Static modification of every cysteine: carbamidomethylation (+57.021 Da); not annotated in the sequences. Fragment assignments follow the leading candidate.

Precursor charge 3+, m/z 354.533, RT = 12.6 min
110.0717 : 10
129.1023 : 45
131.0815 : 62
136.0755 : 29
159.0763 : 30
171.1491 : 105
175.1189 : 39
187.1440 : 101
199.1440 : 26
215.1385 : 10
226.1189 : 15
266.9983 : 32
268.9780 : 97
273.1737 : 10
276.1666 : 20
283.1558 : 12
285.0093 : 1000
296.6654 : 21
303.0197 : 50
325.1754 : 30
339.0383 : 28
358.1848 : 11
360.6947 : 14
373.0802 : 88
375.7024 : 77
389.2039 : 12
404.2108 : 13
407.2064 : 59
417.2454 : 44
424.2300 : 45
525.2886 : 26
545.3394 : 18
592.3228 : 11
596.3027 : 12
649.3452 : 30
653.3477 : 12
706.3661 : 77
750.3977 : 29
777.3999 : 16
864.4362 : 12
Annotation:
110.0717 → imm(H)
175.1189 → y1
187.1440 → a2
215.1385 → b2
283.1558 → y8 3+
375.7024 → y7 2+
424.2300 → y8 2+
525.2886 → y5
653.3477 → y6
750.3977 → y7
Peptide: TLPPQAHAAR - 90%
Modifications: none
Share of listed intensity explained: 15%
Source protein: Transcriptional coactivator p100 (A0A0F7SXJ9)
Protein's organism: Phaffia rhodozyma
Residues the ladder does not order: T1-L2, A6-A9

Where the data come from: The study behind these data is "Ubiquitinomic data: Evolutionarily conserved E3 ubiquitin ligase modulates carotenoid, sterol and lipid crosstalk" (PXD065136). Species sampled: Phaffia rhodozyma. Conditions of this sample: strain: CBS 6938; material: cells; time: 12 h culture; extract: K-ε-GG ubiquitin remnant peptide enrichment. Enzymatic digestion was performed using trypsin. Recorded with HCD fragmentation (instrument: Q Exactive HF-X).